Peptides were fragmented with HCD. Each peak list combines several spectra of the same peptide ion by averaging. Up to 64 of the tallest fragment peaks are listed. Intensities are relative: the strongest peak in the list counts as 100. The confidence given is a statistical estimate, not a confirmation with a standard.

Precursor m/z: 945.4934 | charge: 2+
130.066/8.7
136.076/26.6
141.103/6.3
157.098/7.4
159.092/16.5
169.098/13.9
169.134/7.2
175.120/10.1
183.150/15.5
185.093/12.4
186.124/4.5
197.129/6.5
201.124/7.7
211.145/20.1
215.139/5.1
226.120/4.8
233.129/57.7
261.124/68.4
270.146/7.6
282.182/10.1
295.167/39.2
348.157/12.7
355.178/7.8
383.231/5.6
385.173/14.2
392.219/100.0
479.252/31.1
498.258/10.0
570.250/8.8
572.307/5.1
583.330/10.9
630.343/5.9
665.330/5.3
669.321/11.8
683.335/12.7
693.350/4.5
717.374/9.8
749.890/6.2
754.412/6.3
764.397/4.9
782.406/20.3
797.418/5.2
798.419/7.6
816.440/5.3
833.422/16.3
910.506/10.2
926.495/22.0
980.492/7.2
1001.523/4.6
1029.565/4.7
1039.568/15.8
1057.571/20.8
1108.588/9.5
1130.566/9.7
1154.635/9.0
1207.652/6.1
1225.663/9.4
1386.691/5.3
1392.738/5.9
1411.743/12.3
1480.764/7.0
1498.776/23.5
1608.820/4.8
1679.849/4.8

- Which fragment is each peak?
  imm Y = 136.08, int(PA-CO) = 141.10, int(SP-CO) = 157.10, imm W = 159.09, int(PA) = 169.10, a2 = 183.15, int(SP) = 185.09, b2 = 211.15, int(PY-CO) = 233.13, int(PY) = 261.12, int(PAT) = 270.15, b3 = 282.18, y2 = 295.17, int(SPY) = 348.16, int(PAW) = 355.18, b4 = 383.23, int(PATD) = 385.17, y3 = 392.22, y4 = 479.25, b5 = 498.26, int(PATDGQ) = 570.25, y5 = 665.33, b7 = 683.34, b14^2 = 749.89, a8 = 754.41, b8-H2O = 764.40, b8 = 782.41, b15^2 = 798.42, y7 = 833.42, b9 = 910.51, y8 = 980.49, a10 = 1029.57, b10-H2O = 1039.57, b10 = 1057.57, y9 = 1108.59, b11 = 1154.64, y10 = 1207.65, b12 = 1225.66, y12 = 1392.74, b13 = 1411.74, b14-H2O = 1480.76, b14 = 1498.78, y14 = 1608.82, y15 = 1679.85

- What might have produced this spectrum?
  {"LPATDGQVKFPAWSPYL": "confident"}

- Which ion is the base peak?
  The m/z 392.219 peak is y3, meaning the last 3 residues (PYL), charge 1+.